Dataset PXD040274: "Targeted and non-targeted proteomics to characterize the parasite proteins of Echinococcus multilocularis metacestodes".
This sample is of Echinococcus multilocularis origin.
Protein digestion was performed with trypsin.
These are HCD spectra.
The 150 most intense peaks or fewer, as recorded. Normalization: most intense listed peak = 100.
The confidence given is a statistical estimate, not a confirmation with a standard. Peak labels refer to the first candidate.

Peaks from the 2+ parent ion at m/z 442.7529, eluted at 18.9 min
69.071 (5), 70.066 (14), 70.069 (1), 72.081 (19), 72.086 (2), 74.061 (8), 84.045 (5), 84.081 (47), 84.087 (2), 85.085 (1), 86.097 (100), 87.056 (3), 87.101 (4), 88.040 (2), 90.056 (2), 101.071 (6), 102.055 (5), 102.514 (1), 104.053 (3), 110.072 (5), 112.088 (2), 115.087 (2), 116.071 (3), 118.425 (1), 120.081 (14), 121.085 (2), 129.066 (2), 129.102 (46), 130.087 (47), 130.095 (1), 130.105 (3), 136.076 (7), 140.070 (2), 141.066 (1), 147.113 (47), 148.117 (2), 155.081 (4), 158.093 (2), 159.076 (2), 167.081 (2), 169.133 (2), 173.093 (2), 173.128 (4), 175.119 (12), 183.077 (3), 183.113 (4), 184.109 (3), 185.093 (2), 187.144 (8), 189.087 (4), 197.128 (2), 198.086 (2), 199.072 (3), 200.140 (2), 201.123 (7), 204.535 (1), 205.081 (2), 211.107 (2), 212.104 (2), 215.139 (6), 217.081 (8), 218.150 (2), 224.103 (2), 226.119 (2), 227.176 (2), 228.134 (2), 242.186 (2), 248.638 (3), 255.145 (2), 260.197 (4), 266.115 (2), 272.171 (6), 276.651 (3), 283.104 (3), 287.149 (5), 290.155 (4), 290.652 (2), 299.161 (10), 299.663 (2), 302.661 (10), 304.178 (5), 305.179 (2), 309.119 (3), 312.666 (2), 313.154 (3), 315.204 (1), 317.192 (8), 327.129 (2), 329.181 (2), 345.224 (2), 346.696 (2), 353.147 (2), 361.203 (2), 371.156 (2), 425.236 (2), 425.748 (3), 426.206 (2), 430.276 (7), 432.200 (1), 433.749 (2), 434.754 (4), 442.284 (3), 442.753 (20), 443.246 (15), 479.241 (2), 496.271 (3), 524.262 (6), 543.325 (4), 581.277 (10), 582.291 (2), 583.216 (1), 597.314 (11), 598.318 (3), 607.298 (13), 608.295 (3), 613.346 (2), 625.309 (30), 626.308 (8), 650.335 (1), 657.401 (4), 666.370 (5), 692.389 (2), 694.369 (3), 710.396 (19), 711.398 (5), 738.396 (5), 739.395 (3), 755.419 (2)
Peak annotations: 74.061 -> immonium T, 84.081 -> immonium K-NH3, 85.085 -> immonium K-NH3 13C, 86.097 -> immonium L/I, 87.101 -> immonium L/I 13C, 112.088 -> immonium R-NH3, 120.081 -> immonium F, 121.085 -> immonium F 13C, 129.102 -> y1-H2O, 130.087 -> y1-NH3, 130.105 -> y1-H2O 13C, 136.076 -> immonium Y, 147.113 -> y1, 148.117 -> y1 13C, 187.144 -> internal TI-CO, 197.128 -> internal TI-H2O, 215.139 -> internal TI, 242.186 -> y2-H2O, 260.197 -> y2, 287.149 -> b2-NH3, 304.178 -> b2, 305.179 -> b2 13C, 313.154 -> b5^2, 361.203 -> b3, 433.749 -> precursor-H2O^2, 442.753 -> precursor^2, 496.271 -> a4, 524.262 -> b4, 597.314 -> a5, 598.318 -> a5 13C, 607.298 -> b5-H2O, 625.309 -> b5, 626.308 -> b5 13C, 710.396 -> a6, 711.398 -> a6 13C, 738.396 -> b6, 739.395 -> b6 13C
Sequences that fit:
1. FRGYTIK: fairly high
Formula: C42H65N11O10
Mass error: -0.4 ppm
Cleavages seen: 5 of 6
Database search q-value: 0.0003